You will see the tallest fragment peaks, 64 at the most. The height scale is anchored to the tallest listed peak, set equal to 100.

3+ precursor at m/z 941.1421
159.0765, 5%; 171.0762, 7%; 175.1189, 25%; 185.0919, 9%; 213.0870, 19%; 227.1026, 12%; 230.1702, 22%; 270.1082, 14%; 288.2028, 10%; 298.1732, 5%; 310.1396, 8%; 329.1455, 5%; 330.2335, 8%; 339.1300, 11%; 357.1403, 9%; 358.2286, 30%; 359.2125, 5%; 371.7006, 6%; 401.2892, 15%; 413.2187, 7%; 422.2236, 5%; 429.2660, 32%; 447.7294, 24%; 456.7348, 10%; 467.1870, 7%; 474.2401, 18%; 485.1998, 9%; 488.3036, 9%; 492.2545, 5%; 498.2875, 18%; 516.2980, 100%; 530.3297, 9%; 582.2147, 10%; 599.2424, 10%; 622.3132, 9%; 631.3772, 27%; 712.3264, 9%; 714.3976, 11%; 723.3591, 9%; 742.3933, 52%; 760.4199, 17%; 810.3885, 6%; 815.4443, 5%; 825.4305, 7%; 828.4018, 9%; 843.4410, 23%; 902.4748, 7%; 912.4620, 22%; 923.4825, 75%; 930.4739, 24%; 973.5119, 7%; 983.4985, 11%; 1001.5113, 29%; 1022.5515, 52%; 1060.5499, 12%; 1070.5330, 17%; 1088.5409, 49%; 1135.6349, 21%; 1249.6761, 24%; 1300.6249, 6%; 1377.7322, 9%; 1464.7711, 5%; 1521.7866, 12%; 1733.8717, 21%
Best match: (tmt)-QASPETSASPDGSQNLVYETELLR (confidence 99%)
Precursor mass error: +2.3 ppm; Intensity explained: 84%; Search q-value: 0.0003; From protein: Golgin subfamily B member 1 (GOLGB1, Q14789); Organism: Homo sapiens; Precursor neutral mass: 2820.404 Da; Order not fixed by the main ion series: P4-E5, P10-D11
Ions assigned:
  175.1189 y_1
  288.2028 y_2
  401.2892 y_3
  530.3297 y_4
  631.3772 y_5
  760.4199 y_6
  923.4825 y_7
  1022.5515 y_8
  1135.6349 y_9
  1249.6761 y_10
  1377.7322 y_11
  1464.7711 y_12
  1521.7866 y_13
  1733.8717 y_15
  358.2286 b_1
  429.2660 b_2
  516.2980 b_3
  742.3933 b_5
  843.4410 b_6
  930.4739 b_7
  1001.5113 b_8
  1088.5409 b_9
  1300.6249 b_11
  498.2875 b_3-H2O
  825.4305 b_6-H2O
  912.4620 b_7-H2O
  983.4985 b_8-H2O
  1070.5330 b_9-H2O
  330.2335 a_1
  488.3036 a_3
  714.3976 a_5
  815.4443 a_6
  902.4748 a_7
  973.5119 a_8
  1060.5499 a_9
  159.0765 int. AS
  185.0919 int. SP
  213.0870 int. PD
  227.1026 int. PE
  270.1082 int. PDG
  357.1403 int. SPDG
  485.1998 int. PDGSQ
  599.2424 int. PDGSQN
  230.1702 cleaved tag

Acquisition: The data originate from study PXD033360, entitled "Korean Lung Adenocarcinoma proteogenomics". Organism of origin: Homo sapiens. Conditions of this sample: material: lung tissue; clinical group: never-smoker lung adenocarcinoma without EGFR or ALK alteration; extract: tryptic peptides, high-pH reversed-phase fraction, global proteome; fraction: 14. Proteins were digested with trypsin. Spectra from Q Exactive, fragmentation method HCD.